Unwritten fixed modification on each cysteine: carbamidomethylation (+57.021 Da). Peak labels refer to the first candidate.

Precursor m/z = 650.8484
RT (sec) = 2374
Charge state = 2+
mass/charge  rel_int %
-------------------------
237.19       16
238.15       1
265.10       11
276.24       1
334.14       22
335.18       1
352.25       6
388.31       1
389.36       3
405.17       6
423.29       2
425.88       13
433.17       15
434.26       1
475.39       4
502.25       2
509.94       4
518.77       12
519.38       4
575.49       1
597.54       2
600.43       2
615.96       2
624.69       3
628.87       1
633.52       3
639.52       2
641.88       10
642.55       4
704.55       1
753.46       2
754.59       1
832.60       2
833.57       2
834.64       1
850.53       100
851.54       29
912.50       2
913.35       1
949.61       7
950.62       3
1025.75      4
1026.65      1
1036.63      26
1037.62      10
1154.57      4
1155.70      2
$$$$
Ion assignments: 276.24 [y2], 389.36 [y3], 639.52 [y5], 753.46 [y6], 850.53 [y7], 425.88 [y7++], 949.61 [y8], 475.39 [y8++], 1036.63 [y9], 518.77 [y9++], 265.10 [b2], 352.25 [b3], 912.50 [b8], 1025.75 [b9], 1154.57 [b10], 832.60 [y7-H2O], 509.94 [y9-H2O++], 334.14 [b3-H2O], 433.17 [b4-H2O], 237.19 [a2], 641.88 [parent-H2O++], 434.26 [b4-H2O isotope], 754.59 [y6 isotope], 851.54 [y7 isotope], 913.35 [b8 isotope], 950.62 [y8 isotope], 1026.65 [b9 isotope], 1037.62 [y9 isotope], 1155.70 [b10 isotope]
Interpretation: TYSVPNHIIEK
Chance of being right: 99%
Modified residues: none
Calculated monoisotopic mass: 1299.6823 Da
Error: -0.0 ppm
Protein match: Probable transcriptional regulatory protein NWMN_0638 (NWMN_0638, A6QEX8)
Residues: 56-66
Protein's organism: Staphylococcus aureus
Residues the ladder does not order: T1-Y2, H7-I8

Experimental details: Origin (species): Staphylococcus aureus subsp. aureus str. Newman. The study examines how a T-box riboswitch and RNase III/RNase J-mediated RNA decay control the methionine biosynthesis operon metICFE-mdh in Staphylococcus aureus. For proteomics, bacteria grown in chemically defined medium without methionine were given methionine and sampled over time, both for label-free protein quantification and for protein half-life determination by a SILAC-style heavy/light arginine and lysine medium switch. The sample: strain: Newman; material: cells; medium: chemically defined medium without methionine; treatment: methionine addition after methionine deprivation; dose: 10 mM methionine; time: 240 min after methionine addition; method: Orbitrap Elite, label-free. Protease: trypsin. Fragmentation type: CID. Fragments were measured at unit resolution, so match them within 0.5 m/z.